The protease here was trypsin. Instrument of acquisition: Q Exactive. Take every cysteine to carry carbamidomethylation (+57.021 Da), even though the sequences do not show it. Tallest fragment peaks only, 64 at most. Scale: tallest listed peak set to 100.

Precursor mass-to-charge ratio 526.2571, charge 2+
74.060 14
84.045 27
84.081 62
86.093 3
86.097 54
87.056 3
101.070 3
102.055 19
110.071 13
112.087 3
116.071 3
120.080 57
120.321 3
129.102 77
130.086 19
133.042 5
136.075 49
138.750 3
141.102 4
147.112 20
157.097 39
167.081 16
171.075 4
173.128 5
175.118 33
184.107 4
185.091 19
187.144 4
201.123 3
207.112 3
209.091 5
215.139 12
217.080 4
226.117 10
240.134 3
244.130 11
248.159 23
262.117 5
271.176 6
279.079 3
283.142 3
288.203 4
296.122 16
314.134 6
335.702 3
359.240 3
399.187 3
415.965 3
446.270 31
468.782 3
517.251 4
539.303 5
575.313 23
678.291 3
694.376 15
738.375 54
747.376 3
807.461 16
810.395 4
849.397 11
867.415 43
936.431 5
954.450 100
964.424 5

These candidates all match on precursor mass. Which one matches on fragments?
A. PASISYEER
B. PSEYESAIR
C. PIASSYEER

The answer is B. Matches among the b and y ions: 2 for A, 10 for B and 2 for C.

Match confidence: very high, 99%
Identified fragments:
mz,ion
175.118,y1 +R
288.203,y2 +I
359.240,y3 +A
446.270,y4 +S
575.313,y5 +E
738.375,y6 +Y
867.415,y7 +E
954.450,y8 +S
185.091,b2 +PS
314.134,b3 +E
271.176,y2-NH3
936.431,y8-H2O
167.081,b2-H2O
296.122,b3-H2O
157.097,a2
517.251,precursor-H2O++
217.080,SE internal
84.045,immonium E-H2O
86.097,immonium L/I
102.055,immonium E
112.087,immonium R-NH3
136.075,immonium Y